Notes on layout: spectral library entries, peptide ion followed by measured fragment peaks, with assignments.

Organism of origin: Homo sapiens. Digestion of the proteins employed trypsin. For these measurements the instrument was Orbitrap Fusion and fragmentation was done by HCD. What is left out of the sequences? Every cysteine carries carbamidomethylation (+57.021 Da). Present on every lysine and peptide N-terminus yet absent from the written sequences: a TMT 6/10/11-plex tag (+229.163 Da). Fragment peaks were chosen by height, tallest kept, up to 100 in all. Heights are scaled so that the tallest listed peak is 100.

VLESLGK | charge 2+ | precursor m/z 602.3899
120.081[6];144.614[3];171.093[3];173.150[6];175.119[27];175.157[5];185.935[3];188.160[7];203.181[2];211.396[3]
226.261[15];226.293[4];230.170[100] "tag ion";248.180[29];273.120[6];277.172[2];285.212[4];301.243[23] "a_1+";313.206[4];326.527[2]
329.239[28] "b_1+";330.237[5];343.259[3];358.228[8];376.277[21] "y_1+";415.287[6] "y_2-H2O+";426.290[6];433.296[18] "y_2+";437.133[2];442.322[17] "b_2+"
451.278[4];462.289[2];475.343[4];493.828[3];506.283[4];507.824[3];517.277[5];521.794[3];525.359[7];529.310[3]
535.809[15];543.371[3] "a_3+";544.352[5];546.381[7] "y_3+";549.337[4];549.837[5];557.772[2];558.344[7];570.354[4];570.850[84]
585.296[4];593.367[4];616.345[6];624.348[3];624.868[4];625.357[4];633.413[18] "y_4+";638.362[8];658.395[15] "b_4+";688.887[9]
689.397[4];702.883[8];715.405[5];738.468[7];743.486[3] "a_5+";753.468[3] "b_5-H2O+";762.458[14] "y_5+";771.480[7] "b_5+";809.933[15];828.501[11] "b_6+"
875.541[23] "y_6+";911.535[7];966.575[9];974.599[10];975.620[4];982.582[6];983.568[17];985.588[9];986.584[11];1028.619[4]
1045.652[13];1046.647[27];1047.647[30]
Match probability: 99%

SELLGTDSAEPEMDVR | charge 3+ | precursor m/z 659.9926
133.043[27];134.576[3];136.076[4];141.066[9] "int. GT-H2O";142.096[3];158.092[4] "y_1-NH3+";159.076[8] "int. GT";159.092[29];169.097[4];175.119[31] "y_1+"
185.055[6] "int. DS-H2O";199.070[6] "int. TD-H2O";199.108[7] "int. EP-CO";201.087[9] "int. AE";203.066[5] "int. DS";209.092[5] "int. EP-H2O";217.081[5] "int. TD";217.133[4];226.250[7];226.282[18]
227.102[20] "int. EP";230.170[30] "tag ion";246.156[4];254.149[4];256.092[14] "int. GTD-H2O";257.162[7] "y_2-NH3+";268.175[5];274.105[4] "int. GTD";274.187[100] "y_2+";286.107[7]
298.098[8];317.202[6] "b_1+";325.114[6];336.709[4];338.133[4];343.123[8];358.228[7];373.677[10] "y_6++";376.274[14];377.235[7]
389.213[8] "y_3+";392.744[4];413.122[9];418.250[6] "a_2+";446.245[47] "b_2+";464.266[23];465.280[4];473.168[17] "int. PEMD";476.143[4];476.741[4]
487.268[22];498.762[13];507.771[5];520.252[16] "y_4+";524.154[4];531.333[11] "a_3+";535.344[7];539.340[15];541.322[4] "b_3-H2O+";545.323[4]
558.336[10];559.328[93] "b_3+";563.339[30];565.334[4];572.235[3] "int. PEMDV";580.354[4];586.338[18];631.289[5] "y_5-H2O+";632.361[24];644.419[8] "a_4+"
649.297[14] "y_5+";672.412[65] "b_4+";676.396[11];683.396[4];695.370[9];723.370[40];729.439[39] "b_5+";746.347[94] "y_6+";752.380[4];770.417[8]
794.437[8];812.477[4] "b_6-H2O+";813.456[4];822.442[17];830.485[8] "b_6+";841.290[5];857.384[6] "y_7-H2O+";875.387[15] "y_7+";909.369[4];935.523[5]
945.508[26] "b_7+";946.461[9];1014.527[13] "b_8-H2O+";1015.547[7];1032.532[9] "b_8+";1033.461[7] "y_9+";1103.560[4];1164.603[5];1232.613[4] "b_10+";1315.837[3]
Match probability: 99%